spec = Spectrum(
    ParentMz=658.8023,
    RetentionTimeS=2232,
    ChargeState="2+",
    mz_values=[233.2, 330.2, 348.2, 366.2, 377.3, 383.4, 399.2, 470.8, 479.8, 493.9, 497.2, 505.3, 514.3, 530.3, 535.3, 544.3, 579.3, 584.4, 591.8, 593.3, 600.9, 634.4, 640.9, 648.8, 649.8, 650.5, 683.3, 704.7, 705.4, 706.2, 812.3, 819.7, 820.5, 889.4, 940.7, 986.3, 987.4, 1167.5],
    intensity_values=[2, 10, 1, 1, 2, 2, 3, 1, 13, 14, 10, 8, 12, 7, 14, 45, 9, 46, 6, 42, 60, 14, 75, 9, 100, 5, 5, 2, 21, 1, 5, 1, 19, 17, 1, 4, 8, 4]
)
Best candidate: (tmt)-FQEADS(ph)PTL
Estimated confidence: 99%
Modifications: a TMT 6/10/11-plex tag on the N-terminus and phosphorylation on S6; Share of listed intensity explained: 42%; Cleavages seen: 7 of 8; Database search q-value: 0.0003; Taxon: Homo sapiens
Fragment matches:
y2 233.2
y3 330.2
b1 377.3
y4-H3PO4 399.2
y4 497.2
b2 505.3
y5-H3PO4 514.3
b3 634.4
parent-H2O^2+ 649.8
parent-NH3^2+ 650.5
y6 683.3
b4 705.4
b4 iso1 706.2
y7 812.3
b5 820.5
b6-H3PO4 889.4
b7-H3PO4 986.3
b6 987.4
b8-H2O 1167.5

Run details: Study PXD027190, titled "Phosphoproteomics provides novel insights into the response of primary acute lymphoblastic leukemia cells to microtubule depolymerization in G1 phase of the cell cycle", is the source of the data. Sample origin: Homo sapiens. Recorded for this sample: strain: ALL-5 primary acute lymphoblastic leukemia cells; material: cells (G1 phase, elutriated); health: acute lymphoblastic leukemia; medium: Iscove's Modified Dulbecco's Medium with supplements; extract: phosphopeptide enriched (TiO2 and Fe-NTA). Proteolytic enzyme: trypsin. Analysis was carried out on Orbitrap Fusion Lumos. Low-resolution MS/MS; allow 0.5 m/z on fragment masses.